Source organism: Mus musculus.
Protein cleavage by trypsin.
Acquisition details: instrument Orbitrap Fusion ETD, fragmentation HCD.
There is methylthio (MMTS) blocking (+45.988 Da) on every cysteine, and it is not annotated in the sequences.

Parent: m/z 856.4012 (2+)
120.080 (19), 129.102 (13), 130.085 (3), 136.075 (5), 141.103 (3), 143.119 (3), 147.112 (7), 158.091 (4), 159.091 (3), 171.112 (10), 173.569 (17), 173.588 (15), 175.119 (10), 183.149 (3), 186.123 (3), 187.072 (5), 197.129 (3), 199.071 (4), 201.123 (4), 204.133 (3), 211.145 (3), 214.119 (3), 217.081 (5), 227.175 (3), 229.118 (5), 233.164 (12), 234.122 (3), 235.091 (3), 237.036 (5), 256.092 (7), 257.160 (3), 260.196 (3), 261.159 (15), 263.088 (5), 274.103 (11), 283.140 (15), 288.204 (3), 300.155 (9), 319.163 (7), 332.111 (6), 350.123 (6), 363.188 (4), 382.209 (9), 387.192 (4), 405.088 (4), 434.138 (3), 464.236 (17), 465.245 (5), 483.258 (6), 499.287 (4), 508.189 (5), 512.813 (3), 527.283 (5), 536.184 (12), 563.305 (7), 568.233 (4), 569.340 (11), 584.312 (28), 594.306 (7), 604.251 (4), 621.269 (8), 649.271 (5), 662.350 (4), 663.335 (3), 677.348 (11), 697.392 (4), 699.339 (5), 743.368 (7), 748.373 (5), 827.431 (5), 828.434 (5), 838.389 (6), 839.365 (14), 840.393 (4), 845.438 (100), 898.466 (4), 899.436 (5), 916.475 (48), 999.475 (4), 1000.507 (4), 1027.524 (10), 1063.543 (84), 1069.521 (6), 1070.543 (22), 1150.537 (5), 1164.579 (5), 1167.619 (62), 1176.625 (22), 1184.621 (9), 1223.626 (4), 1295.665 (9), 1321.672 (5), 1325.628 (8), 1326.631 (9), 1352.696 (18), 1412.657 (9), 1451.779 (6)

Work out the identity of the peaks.
147.112 (y1 +K); 363.188 (y3 +SE); 464.236 (y4 +T); 563.305 (y5 +V); 677.348 (y6 +N); 845.438 (y8 +PA); 916.475 (y9 +A); 1063.543 (y10 +F); 1176.625 (y11 +I); 1325.628 (y12 +C); 1412.657 (y13 +S); 171.112 (b2 +LG); 300.155 (b3 +E); 387.192 (b4 +S); 536.184 (b5 +C); 649.271 (b6 +I); 129.102 (y1-H2O); 130.085 (y1-NH3); 827.431 (y8-H2O); 898.466 (y9-H2O); 143.119 (a2); 508.189 (a5); 186.123 (internal NV-CO); 187.072 (internal GE); 199.071 (internal ES-H2O); 201.123 (internal VT); 214.119 (internal NV); 217.081 (internal ES); 233.164 (internal IF-CO); 237.036 (internal SC); 256.092 (internal GES-H2O); 261.159 (internal IF); 263.088 (internal CI); 274.103 (internal GES); 283.140 (internal PAN); 332.111 (internal SCI-H2O); 350.123 (internal SCI); 382.209 (internal PANV); 483.258 (internal PANVT); 120.080 (F immonium); 1326.631 (y12 iso1)

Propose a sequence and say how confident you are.
1. LGESCIFAPANVTSEK - very strong

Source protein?
3-hydroxyacyl-CoA dehydrogenase type-2 (Hsd17b10, O08756), residues 54 to 69.

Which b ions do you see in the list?
b2, b3, b4, b5 and b6.

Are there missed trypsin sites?
No site was missed.